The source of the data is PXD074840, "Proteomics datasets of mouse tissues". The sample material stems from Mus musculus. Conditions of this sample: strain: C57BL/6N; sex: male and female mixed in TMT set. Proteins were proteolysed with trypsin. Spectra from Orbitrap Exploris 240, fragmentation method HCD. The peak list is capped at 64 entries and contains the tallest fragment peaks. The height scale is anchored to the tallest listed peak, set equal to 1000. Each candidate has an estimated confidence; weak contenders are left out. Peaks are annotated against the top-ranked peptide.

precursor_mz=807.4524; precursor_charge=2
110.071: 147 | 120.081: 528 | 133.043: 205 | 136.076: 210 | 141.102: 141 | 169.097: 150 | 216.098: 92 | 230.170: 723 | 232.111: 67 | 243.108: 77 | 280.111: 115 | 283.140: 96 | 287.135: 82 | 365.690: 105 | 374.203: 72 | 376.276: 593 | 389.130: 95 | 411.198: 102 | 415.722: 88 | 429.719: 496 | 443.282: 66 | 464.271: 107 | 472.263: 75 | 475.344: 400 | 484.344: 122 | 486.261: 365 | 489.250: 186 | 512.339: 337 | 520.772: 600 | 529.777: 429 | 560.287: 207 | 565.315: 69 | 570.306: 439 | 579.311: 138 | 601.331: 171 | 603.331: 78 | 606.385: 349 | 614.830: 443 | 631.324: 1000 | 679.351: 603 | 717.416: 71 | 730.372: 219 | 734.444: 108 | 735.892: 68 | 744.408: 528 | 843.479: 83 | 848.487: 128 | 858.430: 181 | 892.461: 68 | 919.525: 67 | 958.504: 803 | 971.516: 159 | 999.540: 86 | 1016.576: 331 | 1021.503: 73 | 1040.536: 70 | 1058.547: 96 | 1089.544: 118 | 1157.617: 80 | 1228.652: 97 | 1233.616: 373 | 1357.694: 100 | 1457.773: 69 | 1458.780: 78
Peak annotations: y1 +K[TMT6plex] 376.276 | b2 +[TMT6plex]-VN 443.282 | y6-H2O 919.525 | F immonium 120.081 | cleaved tag 230.170
First choice: [TMT6plex]-VNSFMSTLEK[TMT6plex]
Match probability: 60%
Other contenders: something unlisted 40%